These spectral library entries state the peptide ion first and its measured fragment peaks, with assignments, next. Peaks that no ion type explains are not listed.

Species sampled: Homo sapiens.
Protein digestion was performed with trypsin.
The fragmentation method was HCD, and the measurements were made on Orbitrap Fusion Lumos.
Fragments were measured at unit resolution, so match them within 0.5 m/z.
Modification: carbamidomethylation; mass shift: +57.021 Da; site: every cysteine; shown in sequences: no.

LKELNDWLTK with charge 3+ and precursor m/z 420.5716
129.1 100 y1-H2O
147.1 48 y1
159.1 70 imm. W
225.2 9 b2-NH3
230.1 25 y2-H2O
242.2 18 b2
248.2 79 y2
343.2 12 a3 or y3-H2O
353.2 8 b3-H2O
361.2 72 y3
362.2 18 y3 M+1
371.2 28 b3
372.1 9 b3 M+1
436.4 9 y7-H2O²⁺
484.2 12 b4
547.3 26 y4
548.3 10 y4 M+1
573.9 11 y9²⁺
662.3 17 y5
663.3 9 y5 M+1
696.3 7 b6-NH3
713.4 16 b6
714.3 9 b6 M+1
1018.6 6 y8
Conf.: 0.99

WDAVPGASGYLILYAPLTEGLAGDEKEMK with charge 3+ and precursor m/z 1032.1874
159.0 17 imm. W
285.1 12 b2-NH3 or b5²⁺
302.1 48 b2
356.1 21 b3-NH3
373.2 100 b3
374.2 16 b3 M+1
389.2 8 y3-H2O
444.2 23 a4
472.2 12 b4
535.2 7 y4
646.3 28 y5-H2O
664.4 11 y5
759.5 40 y14²⁺
836.4 11 y7
875.2 7 y25³⁺
907.4 10 y8
1060.5 12 y10-NH3
1077.5 15 y10
1206.6 9 y11
1307.6 11 y12
1312.4 69 y25²⁺
1517.7 55 y14
1518.7 31 y14 M+1
1588.8 27 y15
1589.8 18 y15 M+1
1751.8 20 y16
1752.9 17 y16 M+1
1864.9 14 y17
1865.9 11 y17 M+1
Conf.: 0.99

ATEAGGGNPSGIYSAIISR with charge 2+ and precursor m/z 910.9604
155.1 5 b2-H2O
175.1 6 y1
244.2 7 y2-H2O
262.1 8 y2
284.1 13 b3-H2O
302.1 5 b3
355.1 5 b4-H2O
375.2 11 y3
488.3 5 y4
559.4 6 y5
582.4 6 y11²⁺
628.4 28 y6-H2O
640.3 7 b8-H2O
646.3 9 y6
658.2 6 b8
809.4 17 y7
810.4 7 y7 M+1
814.4 9 a10
922.4 6 y8
979.6 13 y9
980.6 6 y9 M+1
984.5 6 a12
1066.6 12 y10
1067.6 5 y10 M+1
1163.6 100 y11
1164.6 41 y11 M+1
1277.7 11 y12
1278.7 6 y12 M+1
1334.7 9 y13
1335.7 7 y13 M+1
1391.7 10 y14
1392.7 6 y14 M+1
1448.7 18 y15
1449.7 10 y15 M+1
1519.8 6 y16
Conf.: 0.99

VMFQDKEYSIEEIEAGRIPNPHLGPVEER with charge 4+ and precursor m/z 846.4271
175.1 17 y1
203.2 39 a2
231.1 27 b2
304.2 32 y2
517.4 29 y9²⁺
629.3 29 y5
630.3 11 y5 M+1
672.0 16 y18³⁺
686.4 100 y6
687.3 33 y6 M+1
781.5 12 y21³⁺ or y7-H2O
785.8 16 y14²⁺
799.4 62 y7
800.4 29 y7 M+1
821.7 56 y15²⁺
878.4 22 b7
886.3 72 y16²⁺
921.6 13 y24³⁺
942.7 44 y17²⁺
1007.3 42 y18²⁺
1013.7 14 b17²⁺
1051.9 48 y27³⁺
1070.2 26 b18²⁺
1071.4 33 y19²⁺
1128.5 30 b9
1129.5 18 b9 M+1
1130.6 18 y10-NH3
1171.8 25 y21²⁺
1175.9 80 b20²⁺
1253.4 23 y22²⁺
Conf.: 0.99

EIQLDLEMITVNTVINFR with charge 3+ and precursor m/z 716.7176
175.2 10 y1
215.1 34 a2
322.3 9 y2
353.2 41 b3-H2O
354.2 13 b3-H2O M+1
371.1 16 b3
436.2 11 y3
549.3 42 y4
550.2 9 y4 M+1
581.2 12 b5-H2O
648.3 38 y5
712.3 14 b6
749.4 34 y6
750.3 8 y6 M+1
841.4 25 b7
842.4 9 b7 M+1
845.5 23 y7-H2O
863.4 100 y7
864.4 28 y7 M+1
954.4 8 b8-H2O
962.5 23 y8
972.4 18 b8
973.4 9 b8 M+1
1045.6 12 y9-H2O
1063.6 38 y9
1064.6 13 y9 M+1
1176.7 12 y10
Conf.: 0.99